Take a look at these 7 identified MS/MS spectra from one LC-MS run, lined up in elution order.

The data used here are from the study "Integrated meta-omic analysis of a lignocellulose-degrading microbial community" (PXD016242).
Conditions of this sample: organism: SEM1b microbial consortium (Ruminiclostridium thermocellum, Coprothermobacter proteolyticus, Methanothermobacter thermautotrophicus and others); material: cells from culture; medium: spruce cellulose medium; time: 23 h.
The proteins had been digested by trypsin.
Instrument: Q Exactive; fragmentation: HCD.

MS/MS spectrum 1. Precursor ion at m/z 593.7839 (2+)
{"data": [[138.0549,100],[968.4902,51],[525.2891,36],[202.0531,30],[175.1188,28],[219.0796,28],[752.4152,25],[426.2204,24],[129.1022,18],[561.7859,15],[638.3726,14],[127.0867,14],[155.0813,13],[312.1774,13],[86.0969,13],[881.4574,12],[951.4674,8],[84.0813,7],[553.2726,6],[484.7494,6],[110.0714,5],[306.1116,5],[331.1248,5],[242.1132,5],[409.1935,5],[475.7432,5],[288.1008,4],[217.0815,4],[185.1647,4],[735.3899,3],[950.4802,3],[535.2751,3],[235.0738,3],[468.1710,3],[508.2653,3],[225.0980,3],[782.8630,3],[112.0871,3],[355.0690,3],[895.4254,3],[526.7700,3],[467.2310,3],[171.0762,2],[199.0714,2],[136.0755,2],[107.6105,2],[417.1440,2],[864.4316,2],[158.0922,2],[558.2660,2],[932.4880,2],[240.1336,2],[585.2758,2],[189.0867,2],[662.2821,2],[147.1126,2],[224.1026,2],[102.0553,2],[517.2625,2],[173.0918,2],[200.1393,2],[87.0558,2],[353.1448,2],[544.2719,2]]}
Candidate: AM[Oxidation]SENIVNHR
Confidence: firm, 99%
Runners-up: none found
Modifications: oxidation on M2
Theoretical neutral mass: 1185.5561 Da
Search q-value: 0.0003
Residues the ladder does not order: none
Assigned peaks:
86.0969	Imm-L/I
87.0558	Imm-N
102.0553	Imm-E
110.0714	Imm-H
112.0871	Imm-R-NH3
155.0813	b2-CH4SO
158.0922	y1-NH3
175.1188	y1
189.0867	int SE-CO
199.0714	int SE-H2O
217.0815	int SE
219.0796	b2
235.0738	int M[Oxidation]S
242.1132	b3-CH4SO
288.1008	b3-H2O
306.1116	b3
312.1774	y2
331.1248	int SEN
409.1935	y3-NH3
417.1440	b4-H2O
426.2204	y3
475.7432	y8-H2O 2+
484.7494	y8 2+
508.2653	y4-NH3
525.2891	y4
558.2660	y9 2+
561.7859	parent-CH4SO 2+
585.2758	parent-NH3 2+
638.3726	y5
662.2821	b6
735.3899	y6-NH3
752.4152	y6
864.4316	y7-NH3
881.4574	y7
950.4802	y8-H2O
951.4674	y8-NH3
968.4902	y8

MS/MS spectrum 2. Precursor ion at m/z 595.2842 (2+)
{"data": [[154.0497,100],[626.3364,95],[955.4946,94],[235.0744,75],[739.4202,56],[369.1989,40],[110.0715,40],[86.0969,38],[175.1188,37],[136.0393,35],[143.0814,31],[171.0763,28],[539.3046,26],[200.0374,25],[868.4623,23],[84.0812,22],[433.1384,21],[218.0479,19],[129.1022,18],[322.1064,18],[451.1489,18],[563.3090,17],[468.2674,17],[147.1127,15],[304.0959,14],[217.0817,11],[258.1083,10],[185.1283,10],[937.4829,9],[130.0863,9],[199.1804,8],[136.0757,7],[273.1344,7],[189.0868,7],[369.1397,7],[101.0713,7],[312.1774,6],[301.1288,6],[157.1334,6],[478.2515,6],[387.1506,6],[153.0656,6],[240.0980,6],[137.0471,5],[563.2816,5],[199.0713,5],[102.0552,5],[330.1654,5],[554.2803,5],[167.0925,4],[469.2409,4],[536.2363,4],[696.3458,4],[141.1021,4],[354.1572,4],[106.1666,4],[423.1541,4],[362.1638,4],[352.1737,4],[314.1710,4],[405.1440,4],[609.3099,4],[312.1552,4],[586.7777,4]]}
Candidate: SM[Oxidation]SEISAVGHR
Confidence: firm, 99%
Runners-up: none found
Modifications: oxidation on M2
Theoretical neutral mass: 1188.5557 Da
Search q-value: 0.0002
Residues the ladder does not order: S1-M2
Assigned peaks:
86.0969	Imm-L/I
102.0552	Imm-E
110.0715	Imm-H
171.0763	b2-CH4SO
175.1188	y1
189.0868	int SE-CO
199.0713	int SE-H2O
217.0817	int SE
235.0744	b2
258.1083	b3-CH4SO
304.0959	b3-H2O
312.1552	int SEI-H2O
312.1774	y2
322.1064	b3
330.1654	int SEI
352.1737	y3-NH3
369.1989	y3
387.1506	b4-CH4SO
423.1541	a4
433.1384	b4-H2O
451.1489	b4
468.2674	y4
469.2409	y9-H2O 2+
478.2515	y9 2+
539.3046	y5
563.2816	parent-CH4SO 2+
609.3099	y6-NH3
626.3364	y6
739.4202	y7
868.4623	y8
937.4829	y9-H2O
955.4946	y9

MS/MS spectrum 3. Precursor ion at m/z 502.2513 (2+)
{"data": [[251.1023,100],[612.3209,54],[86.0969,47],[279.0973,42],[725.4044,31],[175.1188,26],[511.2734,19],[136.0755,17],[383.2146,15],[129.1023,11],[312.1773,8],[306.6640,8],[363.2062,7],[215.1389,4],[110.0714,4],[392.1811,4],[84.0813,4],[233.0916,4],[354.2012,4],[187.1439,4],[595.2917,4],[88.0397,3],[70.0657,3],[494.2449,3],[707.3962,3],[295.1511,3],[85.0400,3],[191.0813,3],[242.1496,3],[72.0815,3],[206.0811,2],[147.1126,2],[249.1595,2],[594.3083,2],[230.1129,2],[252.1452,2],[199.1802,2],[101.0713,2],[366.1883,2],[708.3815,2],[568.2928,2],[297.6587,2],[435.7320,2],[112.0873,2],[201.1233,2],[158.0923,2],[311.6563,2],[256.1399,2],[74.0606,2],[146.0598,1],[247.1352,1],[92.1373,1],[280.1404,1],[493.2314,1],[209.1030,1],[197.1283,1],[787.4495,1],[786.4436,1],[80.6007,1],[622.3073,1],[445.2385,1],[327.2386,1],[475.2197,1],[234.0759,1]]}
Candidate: DYLTQAHR
Confidence: firm, 99%
Runners-up: none found
Modifications: none
Theoretical neutral mass: 1002.4883 Da
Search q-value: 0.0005
Residues the ladder does not order: D1-Y2
Assigned peaks:
74.0606	Imm-T
86.0969	Imm-L/I
88.0397	a1
101.0713	Imm-Q
110.0714	Imm-H
112.0873	Imm-R-NH3
136.0755	Imm-Y
158.0923	y1-NH3
175.1188	y1
187.1439	int LT-CO
197.1283	int LT-H2O
209.1030	int AH
215.1389	int LT
230.1129	int TQ
251.1023	a2
256.1399	y4 2+
279.0973	b2
295.1511	y2-NH3
297.6587	y5-H2O 2+
306.6640	y5 2+
312.1773	y2
354.2012	y6-H2O 2+
363.2062	y6 2+
366.1883	y3-NH3
383.2146	y3
392.1811	b3
435.7320	y7-H2O 2+
475.2197	b4-H2O
493.2314	b4
494.2449	y4-NH3
511.2734	y4
594.3083	y5-H2O
595.2917	y5-NH3
612.3209	y5
707.3962	y6-H2O
708.3815	y6-NH3
725.4044	y6

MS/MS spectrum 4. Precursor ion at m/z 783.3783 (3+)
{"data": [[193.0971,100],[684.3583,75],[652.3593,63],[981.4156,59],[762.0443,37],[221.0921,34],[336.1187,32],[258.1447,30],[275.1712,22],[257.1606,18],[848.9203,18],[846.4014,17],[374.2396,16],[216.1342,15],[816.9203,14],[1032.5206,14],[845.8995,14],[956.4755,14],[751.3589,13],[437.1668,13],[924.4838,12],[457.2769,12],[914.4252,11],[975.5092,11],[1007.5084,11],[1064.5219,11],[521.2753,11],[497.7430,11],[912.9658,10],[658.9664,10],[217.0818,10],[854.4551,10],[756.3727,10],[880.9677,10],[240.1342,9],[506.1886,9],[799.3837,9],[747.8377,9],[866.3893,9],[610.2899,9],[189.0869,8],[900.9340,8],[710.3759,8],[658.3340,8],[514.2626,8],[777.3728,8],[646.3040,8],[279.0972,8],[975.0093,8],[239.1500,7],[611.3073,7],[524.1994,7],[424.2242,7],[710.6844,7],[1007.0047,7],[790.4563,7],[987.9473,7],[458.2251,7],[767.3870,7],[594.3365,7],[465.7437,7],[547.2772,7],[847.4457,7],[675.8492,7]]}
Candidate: GYDTSKVDDVREEPVHM[Oxidation]VQK
Confidence: firm, 99%
Runners-up: none found
Modifications: oxidation on M17
Theoretical neutral mass: 2347.1114 Da
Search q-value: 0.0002
Residues the ladder does not order: G1-Y2, V10-E13, P14-V15, Q19-K20
Assigned peaks:
189.0869	int TS
193.0971	a2
216.1342	int SK
217.0818	int DT
221.0921	b2
257.1606	y2-H2O
258.1447	y2-NH3
275.1712	y2
279.0972	int YD
336.1187	b3
374.2396	y3
437.1668	b4
457.2769	y4-CH4SO
458.2251	int KVDD
506.1886	b5-H2O
514.2626	int VREE
521.2753	y4
524.1994	b5
594.3365	y5-CH4SO
652.3593	y11-CH4SO 2+
658.3340	y5
675.8492	y11-NH3 2+
684.3583	y11 2+
747.8377	b13 2+
751.3589	b7
762.0443	parent-CH4SO 3+
767.3870	y13-CH4SO 2+
777.3728	parent-H2O 3+
790.4563	y7-CH4SO
799.3837	y13 2+
816.9203	y14-CH4SO 2+
845.8995	b15 2+
846.4014	b15 2+ 13C
848.9203	y14 2+
854.4551	y7
866.3893	b8
880.9677	y15-CH4SO 2+
912.9658	y15 2+
914.4252	b16 2+
924.4838	y16-CH4SO 2+
956.4755	y16 2+
975.0093	y17-CH4SO 2+
975.5092	y17-CH4SO 2+ 13C
981.4156	b9
987.9473	b17 2+
1007.0047	y17 2+
1007.5084	y17 2+ 13C
1032.5206	y18-CH4SO 2+
1064.5219	y18 2+

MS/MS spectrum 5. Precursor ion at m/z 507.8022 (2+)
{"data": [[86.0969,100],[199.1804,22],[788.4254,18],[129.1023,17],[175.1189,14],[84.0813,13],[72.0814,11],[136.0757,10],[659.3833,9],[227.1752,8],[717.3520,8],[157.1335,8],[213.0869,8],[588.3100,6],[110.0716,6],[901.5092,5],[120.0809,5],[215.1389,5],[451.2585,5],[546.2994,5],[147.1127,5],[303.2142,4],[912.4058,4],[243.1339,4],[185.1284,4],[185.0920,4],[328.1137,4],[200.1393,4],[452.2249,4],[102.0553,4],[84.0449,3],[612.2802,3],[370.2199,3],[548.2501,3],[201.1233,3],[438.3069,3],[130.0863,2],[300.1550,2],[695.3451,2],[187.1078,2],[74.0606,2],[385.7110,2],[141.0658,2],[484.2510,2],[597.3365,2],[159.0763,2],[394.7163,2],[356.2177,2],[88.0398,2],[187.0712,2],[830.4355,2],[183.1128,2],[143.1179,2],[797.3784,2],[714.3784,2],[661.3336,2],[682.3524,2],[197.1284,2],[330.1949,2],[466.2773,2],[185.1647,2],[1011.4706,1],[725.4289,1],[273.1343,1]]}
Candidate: ILELNEKR
Confidence: firm, 99%
Runners-up: none found
Modifications: none
Theoretical neutral mass: 1013.5869 Da
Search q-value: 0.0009
Residues the ladder does not order: N5-E6
Assigned peaks:
84.0449	Imm-E-H2O
84.0813	Imm-K-NH3
86.0969	Imm-L/I
102.0553	Imm-E
175.1189	y1
199.1804	a2
215.1389	int LE-CO
227.1752	b2
243.1339	int LE
303.2142	y2
330.1949	y5 2+
356.2177	b3
385.7110	y6-H2O 2+
394.7163	y6 2+
451.2585	y7 2+
546.2994	y4
659.3833	y5
788.4254	y6
901.5092	y7

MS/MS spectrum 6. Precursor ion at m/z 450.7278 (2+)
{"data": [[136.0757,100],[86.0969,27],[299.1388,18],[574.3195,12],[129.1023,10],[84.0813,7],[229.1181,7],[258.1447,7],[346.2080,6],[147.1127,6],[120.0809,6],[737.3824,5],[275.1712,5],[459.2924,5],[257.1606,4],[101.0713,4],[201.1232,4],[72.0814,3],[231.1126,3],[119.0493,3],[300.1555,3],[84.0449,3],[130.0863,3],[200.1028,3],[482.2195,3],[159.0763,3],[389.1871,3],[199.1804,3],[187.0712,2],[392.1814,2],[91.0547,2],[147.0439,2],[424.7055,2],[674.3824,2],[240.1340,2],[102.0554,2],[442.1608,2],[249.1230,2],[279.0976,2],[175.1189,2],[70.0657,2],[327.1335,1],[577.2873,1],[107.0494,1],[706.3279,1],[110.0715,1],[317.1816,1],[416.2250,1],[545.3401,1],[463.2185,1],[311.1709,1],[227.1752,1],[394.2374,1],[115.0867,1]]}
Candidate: YYDLAQK
Confidence: firm, 99%
Runners-up: none found
Modifications: none
Theoretical neutral mass: 899.4389 Da
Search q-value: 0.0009
Residues the ladder does not order: none
Assigned peaks:
84.0449	Imm-Q-NH3
84.0813	Imm-K-NH3
86.0969	Imm-L/I
101.0713	Imm-Q
129.1023	y1-H2O
130.0863	y1-NH3
136.0757	Imm-Y
147.1127	y1
200.1028	int AQ
201.1232	int DL-CO
229.1181	int DL
257.1606	y2-H2O
258.1447	y2-NH3
275.1712	y2
279.0976	int YD
299.1388	a2
300.1555	int DLA
327.1335	b2
346.2080	y3
392.1814	int YDL
442.1608	b3
459.2924	y4
463.2185	int YDLA
574.3195	y5
737.3824	y6

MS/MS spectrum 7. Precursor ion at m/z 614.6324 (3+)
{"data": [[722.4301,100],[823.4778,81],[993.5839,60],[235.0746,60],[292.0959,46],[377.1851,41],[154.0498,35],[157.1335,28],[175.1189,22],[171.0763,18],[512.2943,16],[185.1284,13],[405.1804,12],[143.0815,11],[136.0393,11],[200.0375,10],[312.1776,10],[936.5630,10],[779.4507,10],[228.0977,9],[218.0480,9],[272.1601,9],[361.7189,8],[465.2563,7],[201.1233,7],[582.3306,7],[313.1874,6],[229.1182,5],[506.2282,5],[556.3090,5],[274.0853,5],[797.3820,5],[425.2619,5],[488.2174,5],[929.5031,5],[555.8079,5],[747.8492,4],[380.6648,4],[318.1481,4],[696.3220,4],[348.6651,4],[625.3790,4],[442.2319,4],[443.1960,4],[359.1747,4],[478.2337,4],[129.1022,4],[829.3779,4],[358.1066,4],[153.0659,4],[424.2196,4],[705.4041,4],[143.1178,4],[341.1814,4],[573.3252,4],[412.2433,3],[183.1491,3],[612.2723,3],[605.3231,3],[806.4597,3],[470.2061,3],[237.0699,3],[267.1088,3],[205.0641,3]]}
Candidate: AIVTGLHEFNPM[Oxidation]M[Oxidation]GHR
Confidence: good, 90%
Runners-up: none found
Modifications: oxidation on M12 and oxidation on M13
Theoretical neutral mass: 1840.8713 Da
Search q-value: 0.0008
Residues the ladder does not order: A1-I2, V3-N10, P11-G14
Assigned peaks:
157.1335	a2
175.1189	y1
185.1284	b2
312.1776	y2
348.6651	y6-CH4SO 2+
380.6648	y6 2+
696.3220	y6-CH4SO
797.3820	y14-CH4SO 2+
829.3779	y14 2+